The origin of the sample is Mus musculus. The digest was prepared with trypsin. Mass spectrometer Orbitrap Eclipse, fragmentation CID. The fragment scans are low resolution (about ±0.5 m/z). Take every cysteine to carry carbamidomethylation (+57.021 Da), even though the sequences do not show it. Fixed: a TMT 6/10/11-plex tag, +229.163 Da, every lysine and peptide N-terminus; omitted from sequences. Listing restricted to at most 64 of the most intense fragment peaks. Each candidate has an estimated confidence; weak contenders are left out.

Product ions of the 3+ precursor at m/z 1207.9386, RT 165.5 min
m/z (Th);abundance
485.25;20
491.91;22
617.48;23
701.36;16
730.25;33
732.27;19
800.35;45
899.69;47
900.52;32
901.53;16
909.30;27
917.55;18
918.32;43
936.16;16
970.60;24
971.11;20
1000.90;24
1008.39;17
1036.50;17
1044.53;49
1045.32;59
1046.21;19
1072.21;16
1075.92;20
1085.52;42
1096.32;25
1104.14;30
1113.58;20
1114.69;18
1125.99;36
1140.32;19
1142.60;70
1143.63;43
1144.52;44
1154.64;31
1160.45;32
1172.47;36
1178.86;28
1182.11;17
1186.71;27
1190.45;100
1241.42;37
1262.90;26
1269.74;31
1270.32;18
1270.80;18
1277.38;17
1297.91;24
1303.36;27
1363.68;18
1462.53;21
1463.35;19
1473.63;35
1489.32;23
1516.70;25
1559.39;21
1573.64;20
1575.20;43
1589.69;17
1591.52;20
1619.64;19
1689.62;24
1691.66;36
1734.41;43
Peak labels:
b3: 485.25
b5: 701.36
b6: 800.35
b7: 899.69
b7 M+1: 900.52
y10: 1044.53
y20^2: 1075.92
b9: 1113.58
y22^2: 1190.45
y14: 1462.53
y14 M+1: 1463.35
y15-NH3: 1573.64
y16: 1689.62
Possible identities: {"GVVESVVTIEDDFITVVQTTTDEGESGSHSVR": "high"}
Modified residues: only the fixed ones | Molecular formula: C151[13C]4H250N39[15N]O59 | Monoisotopic mass: 3620.7896 Da | Error: +1.2 ppm | Protein: Microtubule-associated protein 2 (Map2, P20357) | Taxon: Mus musculus | Observed mass: 3620.794 Da | Residues whose order the peaks leave open: G1-V3, E4-S5, T8-I9, F13-V16, V17-Q18, T19-D22, E23-R32